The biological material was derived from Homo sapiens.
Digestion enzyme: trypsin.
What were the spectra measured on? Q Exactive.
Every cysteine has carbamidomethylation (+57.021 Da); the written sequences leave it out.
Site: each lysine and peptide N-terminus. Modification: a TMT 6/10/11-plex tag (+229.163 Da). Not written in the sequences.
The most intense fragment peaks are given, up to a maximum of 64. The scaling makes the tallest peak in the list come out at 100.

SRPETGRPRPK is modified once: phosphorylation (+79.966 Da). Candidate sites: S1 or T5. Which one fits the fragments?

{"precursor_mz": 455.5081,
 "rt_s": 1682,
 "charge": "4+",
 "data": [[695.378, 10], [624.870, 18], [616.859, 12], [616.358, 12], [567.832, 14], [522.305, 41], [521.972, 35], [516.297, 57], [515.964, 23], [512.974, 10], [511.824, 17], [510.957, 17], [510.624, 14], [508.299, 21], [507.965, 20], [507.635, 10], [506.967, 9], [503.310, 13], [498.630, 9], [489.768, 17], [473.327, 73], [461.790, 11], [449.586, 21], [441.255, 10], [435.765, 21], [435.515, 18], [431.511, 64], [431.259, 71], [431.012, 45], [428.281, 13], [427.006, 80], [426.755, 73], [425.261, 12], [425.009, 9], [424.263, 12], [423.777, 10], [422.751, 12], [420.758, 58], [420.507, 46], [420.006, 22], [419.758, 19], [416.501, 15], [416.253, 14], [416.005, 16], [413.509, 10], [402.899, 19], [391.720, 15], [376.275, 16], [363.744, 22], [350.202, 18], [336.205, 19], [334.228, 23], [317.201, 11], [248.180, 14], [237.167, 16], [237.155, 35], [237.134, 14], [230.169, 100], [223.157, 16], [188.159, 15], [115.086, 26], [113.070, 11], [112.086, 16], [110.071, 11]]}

Site assignment: T5 (SRPET[Phospho]GRPRPK). The signal assigned to b(2)^2 at 237.155, b(1) at 317.201 and b(4)^2 at 350.202 is compatible with T5 and not with S1.

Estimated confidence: 0.99
Matched peaks:
| m/z | ion |
|---|---|
| 376.275 | y(1) |
| 473.327 | y(2) |
| 237.167 | y(2)^2 |
| 363.744 | y(4)^2 |
| 317.201 | b(1) |
| 237.155 | b(2)^2 |
| 350.202 | b(4)^2 |
| 461.790 | y(6)-NH3^2 |
| 511.824 | y(7)-H3PO4^2 |
| 391.720 | b(5)-H3PO4^2 |
| 431.012 | prec-H3PO4^4 |
| 112.086 | imm R-NH3 |
| 230.169 | tag ion |